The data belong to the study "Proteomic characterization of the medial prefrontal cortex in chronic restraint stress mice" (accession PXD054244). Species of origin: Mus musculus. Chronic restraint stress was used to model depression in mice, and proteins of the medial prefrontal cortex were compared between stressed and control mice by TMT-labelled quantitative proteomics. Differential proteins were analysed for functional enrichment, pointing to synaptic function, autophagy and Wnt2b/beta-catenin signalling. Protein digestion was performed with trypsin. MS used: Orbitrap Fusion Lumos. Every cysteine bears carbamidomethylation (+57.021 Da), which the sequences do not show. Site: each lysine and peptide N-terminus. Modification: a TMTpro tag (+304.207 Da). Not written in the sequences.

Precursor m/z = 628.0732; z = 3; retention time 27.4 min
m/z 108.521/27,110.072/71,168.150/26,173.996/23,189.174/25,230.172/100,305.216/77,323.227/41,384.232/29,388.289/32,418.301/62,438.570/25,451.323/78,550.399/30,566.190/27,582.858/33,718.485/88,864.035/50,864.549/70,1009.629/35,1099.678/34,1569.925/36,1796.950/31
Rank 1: LAEKNPAVK
Chance of being right: 0.99
Cleavages seen: 4 of 8 | From protein: E3 ubiquitin-protein ligase listerin (Ltn1, Q6A009) | Organism: Mus musculus | Precursor neutral mass: 1881.198 Da
Peaks accounted for:
mz,ion
305.22,whole tag
418.30,b1
451.32,y1
550.40,y2
582.86,b5++
718.49,y4